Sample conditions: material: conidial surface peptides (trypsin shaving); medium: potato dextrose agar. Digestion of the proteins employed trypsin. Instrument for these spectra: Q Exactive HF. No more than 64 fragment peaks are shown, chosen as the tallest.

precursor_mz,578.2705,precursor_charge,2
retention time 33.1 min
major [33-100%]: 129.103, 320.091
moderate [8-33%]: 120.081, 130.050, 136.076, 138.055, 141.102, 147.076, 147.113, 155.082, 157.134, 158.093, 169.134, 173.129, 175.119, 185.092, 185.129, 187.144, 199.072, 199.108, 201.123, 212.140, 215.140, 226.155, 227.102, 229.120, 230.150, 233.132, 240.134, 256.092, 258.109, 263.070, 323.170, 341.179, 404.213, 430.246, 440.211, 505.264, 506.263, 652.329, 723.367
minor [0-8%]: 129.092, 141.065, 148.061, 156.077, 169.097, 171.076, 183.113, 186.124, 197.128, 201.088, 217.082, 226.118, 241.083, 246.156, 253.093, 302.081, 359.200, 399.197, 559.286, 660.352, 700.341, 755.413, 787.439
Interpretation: GDM[Oxidation]IAFTKEQ, probability 99%
Precursor error: -1.1 ppm; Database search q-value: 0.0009; Measured neutral mass: 1154.526 Da; Specificity: one end was not made by the enzyme; Order taken from the database: G1-M3, K8-E9
Fragment matches: b3 = 320.091, imm(F) = 120.081, y3 = 404.213, b3-CH4SO = 256.092, FTKE internal = 506.263, y5 = 652.329, y1 = 147.076, y4 = 505.264, y1-NH3 = 130.050, y2-H2O = 258.109, b5-CH4SO = 440.211, y6 = 723.367, b3-H2O = 302.081